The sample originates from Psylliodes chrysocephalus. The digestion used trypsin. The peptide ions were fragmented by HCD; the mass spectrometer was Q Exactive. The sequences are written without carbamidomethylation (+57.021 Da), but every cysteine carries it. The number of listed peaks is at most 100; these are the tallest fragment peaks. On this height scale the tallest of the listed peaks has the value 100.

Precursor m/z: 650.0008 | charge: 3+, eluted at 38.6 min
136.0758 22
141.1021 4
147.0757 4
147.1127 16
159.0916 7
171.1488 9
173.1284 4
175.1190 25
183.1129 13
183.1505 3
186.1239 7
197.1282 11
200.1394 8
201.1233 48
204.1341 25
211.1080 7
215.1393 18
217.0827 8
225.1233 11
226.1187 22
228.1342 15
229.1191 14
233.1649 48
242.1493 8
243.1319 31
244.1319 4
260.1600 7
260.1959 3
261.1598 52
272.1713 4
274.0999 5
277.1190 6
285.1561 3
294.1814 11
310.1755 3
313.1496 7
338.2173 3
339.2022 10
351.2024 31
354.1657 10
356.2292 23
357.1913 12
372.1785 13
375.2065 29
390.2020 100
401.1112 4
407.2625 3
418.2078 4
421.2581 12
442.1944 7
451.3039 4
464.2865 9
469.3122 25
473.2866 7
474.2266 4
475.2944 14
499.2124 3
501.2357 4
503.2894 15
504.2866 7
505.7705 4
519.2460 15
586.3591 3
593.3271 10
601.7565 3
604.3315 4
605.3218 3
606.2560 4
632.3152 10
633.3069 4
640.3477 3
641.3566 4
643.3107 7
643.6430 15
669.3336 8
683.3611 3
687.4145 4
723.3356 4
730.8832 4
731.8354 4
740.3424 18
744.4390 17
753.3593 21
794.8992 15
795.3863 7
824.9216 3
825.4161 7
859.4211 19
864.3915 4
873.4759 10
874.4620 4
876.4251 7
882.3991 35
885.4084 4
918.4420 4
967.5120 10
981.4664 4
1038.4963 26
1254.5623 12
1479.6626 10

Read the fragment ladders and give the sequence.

A precursor at m/z 650.0008 with charge 3+ means a neutral mass of 1946.981 Da.

Reading from the C-terminal end, the y series starts at water plus a proton (19.018):
y1 147.1127: +128.0949 = K
y2 204.1341: +57.0214 = G
y3 351.2024: +147.0683 = F
y4 464.2865: +113.0841 = L/I
y5 593.3271: +129.0406 = E
y6 753.3593: +160.0322 = C(+57.02)
y7 882.3991: +129.0398 = E
y8 981.4664: +99.0673 = V
y9 1038.4963: +57.0299 = G
y11 1254.5623: +216.0660 = a gap that could be D + T, or E + S
From the last y ion up to MH+: 693.43 = a stretch of undetermined residues

For the b series, read from the N-terminus and start from a proton (1.007):
b2 228.1342: +227.1269 = a gap that could be A + R, or L/I + N, or Q + V
b3 356.2292: +128.0950 = K
b4 469.3122: +113.0830 = L/I
b 967.5120: +498.1998 = a stretch of undetermined residues

From b 469.3122, y 1254.5623 and the neutral mass: 225.12 = a gap that could be P + Q

Together the steps give <gap 227.1269>KL<gap 225.12><gap 216.0660>GVECELFGK, with each open stretch written as its mass. L stands for leucine or isoleucine, which have the same mass.

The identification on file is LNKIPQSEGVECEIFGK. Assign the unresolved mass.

Gap 227.1269 -> LN (227.127)
Gap 225.12 -> PQ (225.111)
Gap 216.0660 -> SE (216.075)
The whole peptide comes to 1946.977 Da, against 1946.981 measured.

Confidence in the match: 99%
Assigned peaks:
147.11	y1
186.12	y2-H2O
200.14	a2
204.13	y2
211.11	b2-NH3
228.13	b2
313.15	internal PQS
338.22	b3-H2O
339.20	b3-NH3
351.20	y3
356.23	b3
390.20	internal EIF
442.19	internal PQSE
451.30	b4-H2O
464.29	y4
469.31	b4
499.21	internal PQSEG
593.33	y5
669.33	b12-H2O 2+
731.84	y13-NH3 2+
740.34	y13 2+
753.36	y6
864.39	y7-H2O
882.40	y7
967.51	b9
981.47	y8
1038.50	y9
1254.56	y11